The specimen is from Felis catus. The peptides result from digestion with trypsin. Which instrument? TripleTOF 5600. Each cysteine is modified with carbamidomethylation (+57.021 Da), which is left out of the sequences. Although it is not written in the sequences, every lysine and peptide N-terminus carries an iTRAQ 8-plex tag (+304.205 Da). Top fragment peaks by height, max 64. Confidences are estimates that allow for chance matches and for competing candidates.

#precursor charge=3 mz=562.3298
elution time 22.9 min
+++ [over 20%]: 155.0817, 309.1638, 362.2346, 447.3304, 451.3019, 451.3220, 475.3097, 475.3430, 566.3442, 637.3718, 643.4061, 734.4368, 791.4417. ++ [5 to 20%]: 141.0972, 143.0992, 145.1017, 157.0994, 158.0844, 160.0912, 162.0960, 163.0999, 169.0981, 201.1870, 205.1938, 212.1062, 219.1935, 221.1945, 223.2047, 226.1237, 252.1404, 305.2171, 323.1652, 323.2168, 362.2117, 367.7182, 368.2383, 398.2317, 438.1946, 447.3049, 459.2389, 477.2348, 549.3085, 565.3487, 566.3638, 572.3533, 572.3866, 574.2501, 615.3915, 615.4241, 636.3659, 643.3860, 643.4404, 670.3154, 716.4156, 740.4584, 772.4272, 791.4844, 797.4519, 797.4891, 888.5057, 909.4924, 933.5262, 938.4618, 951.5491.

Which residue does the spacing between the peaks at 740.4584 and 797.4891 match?
Between the peaks lies a gap of 57.0307, matching glycine (G), for which the residue mass is 57.0215.

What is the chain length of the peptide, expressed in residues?
Length: 12 residues.

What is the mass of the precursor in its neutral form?
1683.968 Da, which is the difference m/z − 1.00728 multiplied by 3.

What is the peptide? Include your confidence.
GLPAPGPGPADK (99%)

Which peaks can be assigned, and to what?
y1 at 451.3220, y2 at 566.3442, y3 at 637.3718, y4 at 734.4368, y4^2 at 367.7182, y5 at 791.4417, y6 at 888.5057, b1 at 362.2346, b2 at 475.3097, b4 at 643.4061, b5 at 740.4584, b6 at 797.4891, b8 at 951.5491, y2-17 at 549.3085, y4-18 at 716.4156, a2 at 447.3304, internal-PG at 155.0817, internal-PA at 169.0981, internal-PGPAD at 438.1946

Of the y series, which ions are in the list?
y1, y2, y3, y4, y5 and y6.

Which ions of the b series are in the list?
b1, b2, b4, b5, b6 and b8.

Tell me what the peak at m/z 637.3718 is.
m/z 637.3718 represents y3, namely the last 3 residues (ADK), charge 1+.